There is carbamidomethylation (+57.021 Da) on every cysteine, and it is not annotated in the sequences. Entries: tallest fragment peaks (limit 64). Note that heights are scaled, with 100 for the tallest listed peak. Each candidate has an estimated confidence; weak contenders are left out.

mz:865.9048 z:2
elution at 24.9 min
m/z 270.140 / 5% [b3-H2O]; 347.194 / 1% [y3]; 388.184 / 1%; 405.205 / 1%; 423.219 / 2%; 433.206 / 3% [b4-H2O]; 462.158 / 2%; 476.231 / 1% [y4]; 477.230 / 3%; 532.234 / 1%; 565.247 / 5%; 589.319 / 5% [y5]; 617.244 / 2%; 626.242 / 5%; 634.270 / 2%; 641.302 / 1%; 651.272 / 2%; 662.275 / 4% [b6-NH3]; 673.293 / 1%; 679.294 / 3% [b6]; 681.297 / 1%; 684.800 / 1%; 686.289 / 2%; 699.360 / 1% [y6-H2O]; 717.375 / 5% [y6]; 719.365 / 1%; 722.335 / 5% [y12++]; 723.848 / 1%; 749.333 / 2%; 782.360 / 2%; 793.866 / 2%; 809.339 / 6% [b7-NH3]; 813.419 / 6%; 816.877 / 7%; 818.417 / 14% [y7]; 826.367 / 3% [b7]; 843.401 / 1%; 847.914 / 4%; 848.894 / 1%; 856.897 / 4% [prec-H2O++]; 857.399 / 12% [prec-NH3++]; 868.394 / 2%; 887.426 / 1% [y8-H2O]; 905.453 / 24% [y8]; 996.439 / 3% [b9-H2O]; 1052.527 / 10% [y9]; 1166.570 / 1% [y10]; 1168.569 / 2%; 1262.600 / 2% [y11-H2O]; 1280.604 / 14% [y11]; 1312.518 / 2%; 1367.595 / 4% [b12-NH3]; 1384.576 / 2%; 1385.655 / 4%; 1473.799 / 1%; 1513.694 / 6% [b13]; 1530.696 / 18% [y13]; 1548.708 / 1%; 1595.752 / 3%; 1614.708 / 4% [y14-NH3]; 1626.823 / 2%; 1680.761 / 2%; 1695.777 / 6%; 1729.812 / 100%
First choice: VTSYNNFSTQLEEAK
ID confidence: confident, 99%
Backbone bonds with an ion: 12 of 14
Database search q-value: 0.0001
Residues the ladder does not order: V1-T2, A14-K15

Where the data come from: Sample: Periconia digitata. Mycelium ground in liquid nitrogen, sequential Tris/NaCl/urea/guanidine extraction, reduction, alkylation, trypsin digestion, C18 cleanup; nanoUHPLC timsTOF Pro PASEF DDA, Aurora C18 column, 57 min gradient. Experimental condition: strain: Y3 (CNCM I-4278); material: mycelium. Cleaved with trypsin. Instrument of acquisition: timsTOF Pro.